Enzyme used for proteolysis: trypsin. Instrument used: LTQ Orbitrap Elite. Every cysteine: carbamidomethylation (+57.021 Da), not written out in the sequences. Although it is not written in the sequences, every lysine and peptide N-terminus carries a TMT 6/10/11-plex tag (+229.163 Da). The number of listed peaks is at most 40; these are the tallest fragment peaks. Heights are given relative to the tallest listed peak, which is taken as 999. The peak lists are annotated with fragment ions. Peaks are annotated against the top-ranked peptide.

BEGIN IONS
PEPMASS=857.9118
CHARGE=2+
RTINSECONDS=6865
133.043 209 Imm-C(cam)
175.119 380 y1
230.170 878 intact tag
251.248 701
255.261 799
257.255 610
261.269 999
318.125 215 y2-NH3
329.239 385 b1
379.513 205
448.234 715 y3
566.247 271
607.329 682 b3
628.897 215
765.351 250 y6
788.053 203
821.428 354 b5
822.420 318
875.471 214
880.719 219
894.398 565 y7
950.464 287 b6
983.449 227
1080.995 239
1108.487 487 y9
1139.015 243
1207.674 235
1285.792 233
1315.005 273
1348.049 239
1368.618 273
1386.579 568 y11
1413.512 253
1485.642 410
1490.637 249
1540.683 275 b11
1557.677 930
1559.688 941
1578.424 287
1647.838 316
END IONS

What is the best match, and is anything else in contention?
1) VYDVDETTDLCR | 99%

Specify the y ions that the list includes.
y1, y3, y6, y7, y9 and y11.

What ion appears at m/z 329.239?
That's b1 at m/z 329.239, in other words the first residue (V), charge 1+.

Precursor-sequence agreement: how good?
Taking 857.9114 as the calculated m/z, the error equals +0.5 ppm.